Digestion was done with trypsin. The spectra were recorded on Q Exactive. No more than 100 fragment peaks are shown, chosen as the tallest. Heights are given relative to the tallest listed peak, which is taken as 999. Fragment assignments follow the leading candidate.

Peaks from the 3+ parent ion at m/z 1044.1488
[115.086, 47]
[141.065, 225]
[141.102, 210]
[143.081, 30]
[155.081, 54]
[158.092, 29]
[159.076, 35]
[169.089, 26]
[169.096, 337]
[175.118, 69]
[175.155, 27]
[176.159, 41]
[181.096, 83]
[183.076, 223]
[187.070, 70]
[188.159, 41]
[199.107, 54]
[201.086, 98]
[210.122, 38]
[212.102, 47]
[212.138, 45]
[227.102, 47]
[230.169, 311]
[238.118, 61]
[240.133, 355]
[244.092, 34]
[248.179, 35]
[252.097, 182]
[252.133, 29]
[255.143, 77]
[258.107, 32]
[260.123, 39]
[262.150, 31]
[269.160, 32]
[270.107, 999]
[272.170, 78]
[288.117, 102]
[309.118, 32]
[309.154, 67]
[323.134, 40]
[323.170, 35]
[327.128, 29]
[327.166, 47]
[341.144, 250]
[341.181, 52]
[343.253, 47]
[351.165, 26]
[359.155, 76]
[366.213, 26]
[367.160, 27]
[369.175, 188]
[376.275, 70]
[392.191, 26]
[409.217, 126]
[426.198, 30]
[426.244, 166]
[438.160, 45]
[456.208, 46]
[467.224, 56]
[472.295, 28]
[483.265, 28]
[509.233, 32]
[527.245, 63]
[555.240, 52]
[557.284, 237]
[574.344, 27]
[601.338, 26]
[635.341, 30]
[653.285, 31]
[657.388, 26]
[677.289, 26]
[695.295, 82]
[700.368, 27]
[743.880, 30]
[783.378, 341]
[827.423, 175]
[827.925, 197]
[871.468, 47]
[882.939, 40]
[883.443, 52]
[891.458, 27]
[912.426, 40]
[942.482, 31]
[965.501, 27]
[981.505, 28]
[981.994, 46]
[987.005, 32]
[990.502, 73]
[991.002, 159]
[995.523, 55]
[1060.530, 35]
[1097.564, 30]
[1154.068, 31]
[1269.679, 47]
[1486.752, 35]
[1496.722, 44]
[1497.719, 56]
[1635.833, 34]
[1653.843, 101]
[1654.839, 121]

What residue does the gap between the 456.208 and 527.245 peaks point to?
gap=71.037; residue=alanine (A); residue mass=71.037

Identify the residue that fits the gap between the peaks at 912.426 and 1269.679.
It works out to 357.253, which fits lysine (K) with a TMT 6/10/11-plex tag (residue mass 357.258).

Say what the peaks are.
b3-H2O 270.11; internal APA 240.13; y7 783.38; internal AP 169.10; cleaved tag 230.17; b4-H2O 341.14; y5 557.28; internal AS-H2O 141.07; b2-H2O 183.08; internal AP-CO 141.10; y13++ 13C 827.93; internal PAAE 369.18; y13++ 827.42; y4 426.24; y16++ 13C 991.00; y4-NH3 409.22; y13 13C 1654.84; b3 288.12; y13 1653.84; b2 201.09; internal PT-H2O 181.10; y2 272.17; y2-NH3 255.14; b4 359.16; y16++ 990.50; internal EG 187.07; y1 175.12; internal PTQ-H2O 309.15; b6 527.25; internal PG 155.08; internal PT 199.11; y14-NH3++ 13C 883.44; internal PAAEGE 555.24; internal PTQ 327.17; internal AA-CO 115.09; internal PASEK[TMT6plex]E 871.47; internal EP 227.10; y9 1269.68; b5 456.21; y16-NH3++ 981.99; y8 912.43; y14-NH3++ 882.94; a3 260.12; internal AS 159.08; y18-H3PO4++ 1060.53; y13-H2O 1635.83; internal GEG 244.09; b6-H2O 509.23; internal AEG 258.11; y9++ 635.34; internal PAAEG 426.20; internal AA 143.08; internal PGP 252.13; y1-NH3 158.09; y16-H2O++ 981.51; y14++ 891.46; y7++ 392.19

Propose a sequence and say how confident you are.
[Acetyl]-SASAPAAEGEGT[Phospho]PTQPASEK[TMT6plex]EPEMPGPR
How sure: strong
Runners-up: [Acetyl]-SASAPAAEGEGTPT[Phospho]QPASEK[TMT6plex]EPEMPGPR (very weak)

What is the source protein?
Protein DEK (DEK, P35659), residues 2 to 29.